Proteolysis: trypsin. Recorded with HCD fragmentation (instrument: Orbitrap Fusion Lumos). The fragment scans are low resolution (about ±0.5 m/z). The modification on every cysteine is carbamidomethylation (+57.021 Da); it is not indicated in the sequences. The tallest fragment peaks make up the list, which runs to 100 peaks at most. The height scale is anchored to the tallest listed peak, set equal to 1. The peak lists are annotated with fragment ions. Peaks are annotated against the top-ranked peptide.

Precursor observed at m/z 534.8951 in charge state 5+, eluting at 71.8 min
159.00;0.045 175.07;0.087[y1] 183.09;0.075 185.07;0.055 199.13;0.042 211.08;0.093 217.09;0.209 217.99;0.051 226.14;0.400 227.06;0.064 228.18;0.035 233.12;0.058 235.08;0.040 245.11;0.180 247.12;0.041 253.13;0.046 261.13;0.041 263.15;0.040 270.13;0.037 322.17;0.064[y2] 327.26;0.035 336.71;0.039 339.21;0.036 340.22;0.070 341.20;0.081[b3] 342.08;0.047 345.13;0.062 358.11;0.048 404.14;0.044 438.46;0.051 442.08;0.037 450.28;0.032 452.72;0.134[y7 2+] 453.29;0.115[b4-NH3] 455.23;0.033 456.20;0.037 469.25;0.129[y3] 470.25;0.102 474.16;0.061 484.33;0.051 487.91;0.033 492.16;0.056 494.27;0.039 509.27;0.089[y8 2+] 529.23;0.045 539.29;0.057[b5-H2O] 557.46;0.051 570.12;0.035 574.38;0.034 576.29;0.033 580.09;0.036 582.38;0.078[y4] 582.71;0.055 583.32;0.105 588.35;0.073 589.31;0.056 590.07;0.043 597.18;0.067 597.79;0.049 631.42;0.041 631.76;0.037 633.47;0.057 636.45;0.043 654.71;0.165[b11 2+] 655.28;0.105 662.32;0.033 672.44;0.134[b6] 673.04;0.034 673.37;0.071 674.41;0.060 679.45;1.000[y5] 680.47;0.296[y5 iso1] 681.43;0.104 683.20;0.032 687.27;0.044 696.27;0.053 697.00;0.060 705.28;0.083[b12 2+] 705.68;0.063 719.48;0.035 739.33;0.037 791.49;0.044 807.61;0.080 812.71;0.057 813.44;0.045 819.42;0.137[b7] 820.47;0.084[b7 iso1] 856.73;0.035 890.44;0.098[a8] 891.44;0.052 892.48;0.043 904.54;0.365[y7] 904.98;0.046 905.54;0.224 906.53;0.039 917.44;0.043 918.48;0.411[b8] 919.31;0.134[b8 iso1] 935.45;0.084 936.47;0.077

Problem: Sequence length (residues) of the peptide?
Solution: Number of residues: 22.

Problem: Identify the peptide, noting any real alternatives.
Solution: LRAESDFVKFDTPFLPKPLFFR (confidence 0.99)